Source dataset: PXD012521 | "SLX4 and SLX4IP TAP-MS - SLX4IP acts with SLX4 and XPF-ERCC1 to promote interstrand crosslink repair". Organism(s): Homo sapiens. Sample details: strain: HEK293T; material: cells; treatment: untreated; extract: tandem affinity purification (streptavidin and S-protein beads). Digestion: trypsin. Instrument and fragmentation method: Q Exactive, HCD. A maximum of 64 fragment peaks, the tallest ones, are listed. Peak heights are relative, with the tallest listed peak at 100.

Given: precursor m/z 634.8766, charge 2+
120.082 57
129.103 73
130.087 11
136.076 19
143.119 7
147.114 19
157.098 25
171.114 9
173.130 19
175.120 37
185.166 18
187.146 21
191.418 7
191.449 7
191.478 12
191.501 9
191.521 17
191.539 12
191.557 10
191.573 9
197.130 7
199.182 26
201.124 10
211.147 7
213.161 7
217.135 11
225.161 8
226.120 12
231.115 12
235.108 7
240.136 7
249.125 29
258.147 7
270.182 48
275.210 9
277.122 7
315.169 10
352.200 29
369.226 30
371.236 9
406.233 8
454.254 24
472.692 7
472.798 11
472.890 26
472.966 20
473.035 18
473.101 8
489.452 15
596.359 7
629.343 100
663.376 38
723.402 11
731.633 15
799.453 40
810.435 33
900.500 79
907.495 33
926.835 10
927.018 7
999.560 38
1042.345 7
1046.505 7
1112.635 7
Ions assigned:
y1: 175.120
y3: 369.226
y5: 629.343
y7: 799.453
y8: 900.500
y9: 999.560
b2: 157.098
b3: 270.182
y3-NH3: 352.200
a2: 129.103
internal GL-CO: 143.119
internal GL: 171.114
internal VT-CO: 173.130
internal VI-CO: 185.166
internal VT: 201.124
internal LP: 211.147
internal VI: 213.161
internal VTG-H2O: 240.136
internal VTG: 258.147
Y immonium: 136.076
First choice: GVIVTGLPYPPR (prob. 99%)
Mods: none; Elemental formula: C60H97N15O15; Monoisotopic mass: 1267.7289 Da; Precursor mass error: +7.7 ppm; Backbone bonds with an ion: 7 of 11; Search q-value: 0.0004; Protein match: Regulator of telomere elongation helicase 1 (RTEL1, Q9NZ71); Location: 640-651; Precursor neutral mass: 1267.739 Da